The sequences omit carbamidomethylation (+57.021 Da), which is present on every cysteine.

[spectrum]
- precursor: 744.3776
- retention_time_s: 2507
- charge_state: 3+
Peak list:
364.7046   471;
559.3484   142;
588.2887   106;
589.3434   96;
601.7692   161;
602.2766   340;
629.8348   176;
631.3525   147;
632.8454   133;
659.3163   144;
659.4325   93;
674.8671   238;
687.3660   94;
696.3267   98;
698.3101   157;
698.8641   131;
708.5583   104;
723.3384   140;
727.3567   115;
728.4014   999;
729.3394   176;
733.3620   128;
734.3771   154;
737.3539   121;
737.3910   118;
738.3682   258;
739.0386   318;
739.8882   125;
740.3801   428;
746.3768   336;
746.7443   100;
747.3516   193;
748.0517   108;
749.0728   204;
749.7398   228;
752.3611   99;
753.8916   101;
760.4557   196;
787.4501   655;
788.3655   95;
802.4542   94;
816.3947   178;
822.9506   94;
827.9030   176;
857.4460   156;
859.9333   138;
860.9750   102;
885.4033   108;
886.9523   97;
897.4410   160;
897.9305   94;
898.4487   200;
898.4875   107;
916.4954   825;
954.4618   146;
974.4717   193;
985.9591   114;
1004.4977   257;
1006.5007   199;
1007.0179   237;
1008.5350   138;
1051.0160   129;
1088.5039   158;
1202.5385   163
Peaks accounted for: 916.50 y(8), 787.45 y(7), 738.37 prec-H2O^3, 974.47 b(7), 827.90 b(13)-H2O^2, 1202.54 b(9), 601.77 b(9)^2, 897.44 y(15)-NH3^2, 1088.50 b(8), 698.31 b(5), 559.35 y(5), 885.40 b(14)-H2O^2, 898.49 y(8)-H2O
Matches:
  EKYNYYINNLEEVDALLK (very likely, 90%)
Mods: none; Monoisotopic mass: 2230.1158 Da; Precursor neutral mass: 2230.111 Da; Order taken from the database: E1-Y5, Y6-I7, E12-V13, D14-K18

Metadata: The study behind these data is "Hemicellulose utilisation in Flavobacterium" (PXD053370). This one is from Flavobacterium sp. F52. Recorded for this sample: material: whole cells; medium: minimal A medium with glucose. Proteolysis: trypsin. The spectra were recorded on Orbitrap Fusion.